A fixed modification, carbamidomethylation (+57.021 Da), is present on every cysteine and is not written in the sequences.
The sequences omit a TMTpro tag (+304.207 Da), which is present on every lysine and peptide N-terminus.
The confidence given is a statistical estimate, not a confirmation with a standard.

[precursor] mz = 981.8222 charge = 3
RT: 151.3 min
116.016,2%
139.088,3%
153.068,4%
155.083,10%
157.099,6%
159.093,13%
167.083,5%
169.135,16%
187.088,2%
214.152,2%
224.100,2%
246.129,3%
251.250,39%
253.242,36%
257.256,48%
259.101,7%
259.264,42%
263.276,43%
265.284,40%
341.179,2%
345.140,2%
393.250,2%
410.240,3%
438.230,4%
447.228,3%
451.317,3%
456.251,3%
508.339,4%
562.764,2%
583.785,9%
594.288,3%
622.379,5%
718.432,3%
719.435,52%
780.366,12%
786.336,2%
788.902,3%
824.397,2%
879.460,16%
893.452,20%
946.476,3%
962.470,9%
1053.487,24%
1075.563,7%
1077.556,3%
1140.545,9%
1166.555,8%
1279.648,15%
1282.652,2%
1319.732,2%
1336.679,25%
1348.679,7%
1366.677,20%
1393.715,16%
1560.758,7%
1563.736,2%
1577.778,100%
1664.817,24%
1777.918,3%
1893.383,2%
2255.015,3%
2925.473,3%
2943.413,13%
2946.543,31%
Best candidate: CEWLCLLSPSGPVCTCPNGK
Certainty: very high
Modifications: only the fixed ones; Molecular formula: C114[13C]14H205N29[15N]4O37S4; Theoretical neutral mass: 2942.4408 Da; Cleavages seen: 15 of 19; Observed mass: 2942.445 Da; Stretches of unproven order: C1-E2, P9-S10, P12-V13, C14-T15
Peaks accounted for:
155.083 internal GP
159.093 immonium W
341.179 internal SGPV
451.317 y1
508.339 y2
594.288 b2
622.379 y3
719.435 y4
780.366 b3
824.397 y13-NH3++
879.460 y5
893.452 b4
1053.487 b5
1140.545 y7
1166.555 b6
1279.648 b7
1336.679 y9
1348.679 b8-H2O
1366.677 b8
1393.715 y10
1560.758 y12-NH3
1577.778 y12
1664.817 y13
1777.918 y14

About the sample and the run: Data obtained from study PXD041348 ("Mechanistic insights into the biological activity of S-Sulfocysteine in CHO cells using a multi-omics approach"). Derived from Cricetulus griseus. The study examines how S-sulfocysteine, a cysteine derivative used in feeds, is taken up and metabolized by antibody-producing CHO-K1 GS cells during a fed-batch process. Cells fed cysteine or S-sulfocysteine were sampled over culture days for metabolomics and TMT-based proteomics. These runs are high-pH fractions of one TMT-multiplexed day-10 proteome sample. Proteins were subjected to digestion with trypsin. Data were collected on timsTOF Pro.